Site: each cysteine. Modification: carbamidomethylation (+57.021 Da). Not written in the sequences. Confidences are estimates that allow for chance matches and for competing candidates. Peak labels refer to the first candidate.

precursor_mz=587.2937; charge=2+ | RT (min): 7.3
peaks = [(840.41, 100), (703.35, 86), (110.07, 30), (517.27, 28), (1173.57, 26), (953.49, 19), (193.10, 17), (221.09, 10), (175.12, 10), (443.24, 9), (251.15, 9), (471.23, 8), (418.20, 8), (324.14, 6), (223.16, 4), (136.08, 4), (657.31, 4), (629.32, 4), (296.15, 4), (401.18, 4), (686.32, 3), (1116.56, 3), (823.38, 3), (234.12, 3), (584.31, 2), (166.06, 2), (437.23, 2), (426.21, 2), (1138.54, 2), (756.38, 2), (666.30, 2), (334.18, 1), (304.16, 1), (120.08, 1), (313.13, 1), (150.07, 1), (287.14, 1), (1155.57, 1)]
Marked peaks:
175.12: y1 +R
304.16: y2 +E
418.20: y3 +N
517.27: y4 +V
703.35: y5 +W
840.41: y6 +H
953.49: y7 +L
1116.56: y8 +Y
221.09: b2 +GY
334.18: b3 +L
471.23: b4 +H
657.31: b5 +W
756.38: b6 +V
287.14: y2-17
401.18: y3-17
686.32: y5-17
823.38: y6-17
193.10: a2
443.24: a4
629.32: a5
1173.57: parent
223.16: internal-LH-28
251.15: internal-LH
296.15: internal-HW-28
324.14: internal-HW
437.23: internal-LHW
110.07: immonium H
136.08: immonium Y
First choice: GYLHWVNER
Assignment confidence: 99%
Mods: none; Calculated monoisotopic mass: 1172.5727 Da; Share of listed intensity explained: 96%; Bond coverage: 8 of 8; Observed mass: 1172.573 Da; Residues whose order the peaks leave open: none

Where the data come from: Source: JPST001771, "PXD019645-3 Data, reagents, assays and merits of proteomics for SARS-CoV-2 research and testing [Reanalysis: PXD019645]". Sample details: material: cells. Proteins were proteolysed with trypsin. Spectra from Orbitrap Fusion Lumos.